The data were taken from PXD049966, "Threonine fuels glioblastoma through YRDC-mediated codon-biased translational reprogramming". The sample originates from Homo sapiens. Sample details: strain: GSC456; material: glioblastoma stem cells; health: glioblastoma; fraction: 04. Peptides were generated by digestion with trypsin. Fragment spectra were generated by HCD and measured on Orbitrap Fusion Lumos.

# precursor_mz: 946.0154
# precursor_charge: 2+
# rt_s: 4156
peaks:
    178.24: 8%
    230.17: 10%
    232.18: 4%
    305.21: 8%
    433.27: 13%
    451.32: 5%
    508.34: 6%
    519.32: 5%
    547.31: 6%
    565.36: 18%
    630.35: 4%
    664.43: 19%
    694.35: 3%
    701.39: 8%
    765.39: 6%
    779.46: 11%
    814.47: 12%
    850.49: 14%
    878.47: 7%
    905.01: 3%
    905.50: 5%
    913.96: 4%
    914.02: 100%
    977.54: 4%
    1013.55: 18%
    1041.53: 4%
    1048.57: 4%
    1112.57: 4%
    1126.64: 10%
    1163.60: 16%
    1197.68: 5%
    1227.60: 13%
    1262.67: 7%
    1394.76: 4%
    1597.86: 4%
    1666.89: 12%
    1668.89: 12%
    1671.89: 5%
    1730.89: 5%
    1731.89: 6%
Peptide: (+304.21)-QNM(+15.99)ALYADVGGK(+304.21)
Confidence: confident
Modified residues: a TMTpro tag on the N-terminus, oxidation on M3 and a TMTpro tag on K12; Elemental formula: C70[13C]14H137N17[15N]4O25S; Share of listed intensity explained: 81%; Bond coverage: 11 of 11; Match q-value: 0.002; From protein: Translocon-associated protein subunit delta (SSR4, P51571); Residues: 62-73; Protein's organism: Homo sapiens; Precursor neutral mass: 1890.016 Da
Assigned peaks: cleaved tag 305.21, b1+ 433.27, y1+ 451.32, y2+ 508.34, a2+ 519.32, b2+ 547.31, y3+ 565.36, b3-CH4SO+ 630.35, y4+ 664.43, b3+ 694.35, b4-CH4SO+ 701.39, b4+ 765.39, y5+ 779.46, b5-CH4SO+ 814.47, y6+ 850.49, b5+ 878.47, precursor-CH4SO++ 914.02, b6-CH4SO+ 977.54, y7+ 1013.55, b6+ 1041.53, b7-CH4SO+ 1048.57, b7+ 1112.57, y8+ 1126.64, b8-CH4SO+ 1163.60, y9+ 1197.68, b8+ 1227.60, b9-CH4SO+ 1262.67, y11-CH4SO+ 1394.76